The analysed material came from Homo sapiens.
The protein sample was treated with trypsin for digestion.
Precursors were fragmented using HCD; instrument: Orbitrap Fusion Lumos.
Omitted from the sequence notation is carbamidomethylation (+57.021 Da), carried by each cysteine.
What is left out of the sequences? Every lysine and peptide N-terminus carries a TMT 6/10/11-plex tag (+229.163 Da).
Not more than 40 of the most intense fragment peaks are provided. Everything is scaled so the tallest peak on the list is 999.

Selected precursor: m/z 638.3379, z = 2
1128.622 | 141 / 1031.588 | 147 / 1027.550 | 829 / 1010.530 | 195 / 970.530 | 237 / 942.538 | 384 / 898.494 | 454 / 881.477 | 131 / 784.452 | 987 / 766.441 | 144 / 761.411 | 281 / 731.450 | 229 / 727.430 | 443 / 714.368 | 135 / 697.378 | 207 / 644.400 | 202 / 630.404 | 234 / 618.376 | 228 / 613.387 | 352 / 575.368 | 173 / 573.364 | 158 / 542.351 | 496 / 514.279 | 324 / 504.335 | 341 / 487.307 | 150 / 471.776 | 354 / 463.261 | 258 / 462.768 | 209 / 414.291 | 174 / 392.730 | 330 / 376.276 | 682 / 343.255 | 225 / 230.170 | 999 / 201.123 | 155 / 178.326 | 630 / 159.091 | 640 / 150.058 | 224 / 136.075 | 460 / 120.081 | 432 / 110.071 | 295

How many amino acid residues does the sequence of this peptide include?
The peptide is 10 residues long.

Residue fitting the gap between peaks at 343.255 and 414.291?
That is a gap of 71.036, so it matches alanine (A) (residue mass 71.037).

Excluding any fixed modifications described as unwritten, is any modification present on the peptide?
The answer is no.

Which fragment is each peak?
150.058 (y1 +M) | 343.255 (b1 +L) | 414.291 (b2 +A) | 542.351 (b3 +Q) | 613.387 (b4 +A) | 727.430 (b5 +N) | 784.452 (b6 +G) | 970.530 (b7 +W) | 1027.550 (b8 +G) | 766.441 (b6-H2O) | 1010.530 (b8-NH3) | 942.538 (a7) | 159.091 (imm. W) | 230.170 (whole tag)

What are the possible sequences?
LAQANGWGVM
How sure: 99%

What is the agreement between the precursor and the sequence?
m/z (calc) = 638.3395; error = -2.5 ppm.

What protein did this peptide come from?
Alpha-enolase (ENO1, P06733), residues 359 to 368.